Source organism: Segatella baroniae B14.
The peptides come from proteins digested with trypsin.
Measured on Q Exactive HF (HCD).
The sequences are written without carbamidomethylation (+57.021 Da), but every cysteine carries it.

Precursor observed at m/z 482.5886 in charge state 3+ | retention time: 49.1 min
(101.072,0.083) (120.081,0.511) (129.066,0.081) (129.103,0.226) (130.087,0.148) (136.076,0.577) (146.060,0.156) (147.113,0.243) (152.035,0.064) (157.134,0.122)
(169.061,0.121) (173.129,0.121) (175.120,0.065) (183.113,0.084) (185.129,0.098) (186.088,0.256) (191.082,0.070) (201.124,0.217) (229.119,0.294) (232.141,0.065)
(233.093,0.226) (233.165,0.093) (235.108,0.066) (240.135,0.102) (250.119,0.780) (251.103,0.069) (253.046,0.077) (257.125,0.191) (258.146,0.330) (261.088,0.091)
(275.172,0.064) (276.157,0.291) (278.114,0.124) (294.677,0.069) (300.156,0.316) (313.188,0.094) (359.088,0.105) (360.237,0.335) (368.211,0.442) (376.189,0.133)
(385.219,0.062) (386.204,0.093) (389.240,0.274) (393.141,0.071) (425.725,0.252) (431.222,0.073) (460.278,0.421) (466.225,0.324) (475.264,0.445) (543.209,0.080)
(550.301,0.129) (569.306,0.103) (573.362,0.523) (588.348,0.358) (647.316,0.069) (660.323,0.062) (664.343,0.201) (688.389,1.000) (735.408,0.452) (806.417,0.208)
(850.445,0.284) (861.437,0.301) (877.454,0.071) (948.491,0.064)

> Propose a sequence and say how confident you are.
* GQALQAAAANFQQK | near certain, 99%

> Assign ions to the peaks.
y1 = 147.113, y2 = 275.172, y4 = 550.301, y5 = 664.343, y7 = 806.417, y8 = 877.454, y9 = 948.491, b2 = 186.088, b3 = 257.125, b6 = 569.306, y1-H2O = 129.103, y1-NH3 = 130.087, y2-NH3 = 258.146, y3-H2O = 385.219, y3-NH3 = 386.204, y5-NH3 = 647.316, b2-NH3 = 169.061, int(QAL) = 313.188, immonium Q = 101.072, immonium F = 120.081
Probably mixed in: LDFLDKGR, 2+, precursor 482.27. Ions: y1 = 175.120, b2 = 229.119, y2 = 232.141, y3 = 360.237, b3 = 376.189, y4 = 475.264, y5 = 588.348, y7 = 850.445